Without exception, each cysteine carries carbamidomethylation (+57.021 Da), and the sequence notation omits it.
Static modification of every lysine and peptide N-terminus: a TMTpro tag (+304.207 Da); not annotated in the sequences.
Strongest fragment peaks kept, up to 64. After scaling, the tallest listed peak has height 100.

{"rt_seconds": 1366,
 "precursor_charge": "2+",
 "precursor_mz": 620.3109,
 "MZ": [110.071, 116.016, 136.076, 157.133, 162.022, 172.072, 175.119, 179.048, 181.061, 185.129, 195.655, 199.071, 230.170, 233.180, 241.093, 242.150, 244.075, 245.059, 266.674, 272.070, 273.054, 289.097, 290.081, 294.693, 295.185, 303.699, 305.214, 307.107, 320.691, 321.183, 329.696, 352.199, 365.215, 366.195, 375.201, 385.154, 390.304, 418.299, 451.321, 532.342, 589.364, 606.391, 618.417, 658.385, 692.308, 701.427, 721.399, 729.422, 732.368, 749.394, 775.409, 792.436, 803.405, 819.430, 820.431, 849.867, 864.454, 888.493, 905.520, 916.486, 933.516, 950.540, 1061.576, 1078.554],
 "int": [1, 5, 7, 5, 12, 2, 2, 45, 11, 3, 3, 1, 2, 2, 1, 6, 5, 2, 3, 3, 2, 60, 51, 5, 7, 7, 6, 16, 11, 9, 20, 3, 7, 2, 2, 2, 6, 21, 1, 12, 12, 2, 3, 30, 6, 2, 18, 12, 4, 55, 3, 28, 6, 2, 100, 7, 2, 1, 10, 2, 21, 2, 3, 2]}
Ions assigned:
157.133 → int AI-CO
172.072 → int NG
179.048 → y1
185.129 → int AI
242.150 → int IQ
289.097 → y2-H2O
290.081 → y2-NH3
305.214 → intact tag
307.107 → y2
390.304 → a1
418.299 → b1
532.342 → b2
589.364 → b3
721.399 → a4
732.368 → b4-NH3
749.394 → b4
792.436 → a5
803.405 → b5-NH3
820.431 → b5
905.520 → a6
916.486 → b6-NH3
933.516 → b6
1061.576 → b7
Peptide call: INGCAIQC
Posterior probability: 99%
Modifications: only the fixed ones
Chemical formula: C44[13C]7H87N13[15N]2O16S2
Calculated monoisotopic mass: 1238.6072 Da
Precursor error: +0.0 ppm
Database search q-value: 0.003
Specificity: one end was not made by the enzyme
Residues the ladder does not order: none

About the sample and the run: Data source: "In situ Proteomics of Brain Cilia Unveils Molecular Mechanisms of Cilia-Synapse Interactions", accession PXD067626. Biological source: Mus musculus. Sample conditions: extract: streptavidin-enriched biotinylated proteins; fraction: fraction 5. Proteins were digested with trypsin. Precursors were fragmented using HCD.